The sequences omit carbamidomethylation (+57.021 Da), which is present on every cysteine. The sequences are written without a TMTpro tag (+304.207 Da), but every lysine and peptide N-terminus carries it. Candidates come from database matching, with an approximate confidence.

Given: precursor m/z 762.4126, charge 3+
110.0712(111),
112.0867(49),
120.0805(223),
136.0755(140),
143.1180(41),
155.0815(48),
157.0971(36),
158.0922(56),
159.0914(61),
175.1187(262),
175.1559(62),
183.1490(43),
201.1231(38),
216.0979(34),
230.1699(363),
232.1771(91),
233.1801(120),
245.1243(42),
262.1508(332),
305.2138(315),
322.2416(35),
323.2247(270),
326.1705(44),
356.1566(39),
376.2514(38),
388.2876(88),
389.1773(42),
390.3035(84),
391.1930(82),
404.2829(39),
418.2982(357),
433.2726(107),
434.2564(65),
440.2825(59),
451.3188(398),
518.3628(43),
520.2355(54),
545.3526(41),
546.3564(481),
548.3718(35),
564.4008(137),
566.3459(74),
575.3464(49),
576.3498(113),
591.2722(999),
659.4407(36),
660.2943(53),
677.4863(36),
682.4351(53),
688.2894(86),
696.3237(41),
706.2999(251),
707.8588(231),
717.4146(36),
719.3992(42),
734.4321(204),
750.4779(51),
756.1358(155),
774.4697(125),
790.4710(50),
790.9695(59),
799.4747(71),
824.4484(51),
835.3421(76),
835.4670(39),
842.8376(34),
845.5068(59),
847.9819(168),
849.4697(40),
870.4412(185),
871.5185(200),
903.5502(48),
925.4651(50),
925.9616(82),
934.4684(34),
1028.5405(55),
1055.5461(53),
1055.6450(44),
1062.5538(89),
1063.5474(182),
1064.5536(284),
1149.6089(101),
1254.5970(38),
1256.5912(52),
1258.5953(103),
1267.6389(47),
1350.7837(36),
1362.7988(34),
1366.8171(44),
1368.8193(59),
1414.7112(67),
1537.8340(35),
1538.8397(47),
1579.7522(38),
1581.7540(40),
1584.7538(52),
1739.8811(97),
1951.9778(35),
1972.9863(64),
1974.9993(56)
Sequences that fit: {"LQPLDFKEN(deam)AEQ(deam)SR": "very high"}
Modified residues: deamidation on N9 and deamidation on Q12
Molecular formula: C88[13C]14H163N21[15N]4O33
Monoisotopic mass: 2284.2196 Da
Error: -1.6 ppm
Species: Homo sapiens
Peaks accounted for:
  591.2722 y5
  546.3564 b2
  418.2982 b1
  262.1508 y2
  305.2138 whole tag
  175.1187 y1
  706.2999 y6
  707.8588 y9(2+)
  120.0805 immonium F
  871.5185 b5
  870.4412 y12(2+)
  847.9819 b9(2+)
  1739.8811 y12
  688.2894 y6-18
  390.3035 a1
  391.1930 y3
  925.9616 y13-17(2+)
  835.3421 y7
  1414.7112 y9
  790.9695 b8(2+) isotope
  158.0922 y1-17
  520.2355 y4
  824.4484 internal DFKE
  790.4710 b8(2+)
  925.4651 y13-18(2+)
  112.0867 immonium R-17
  1267.6389 y8
  326.1705 internal PLD
  518.3628 a2
  245.1243 y2-17
  934.4684 y13(2+)

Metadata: Species of origin: Homo sapiens. Protease used: trypsin. Instrument: Orbitrap Exploris 480; fragmentation: HCD.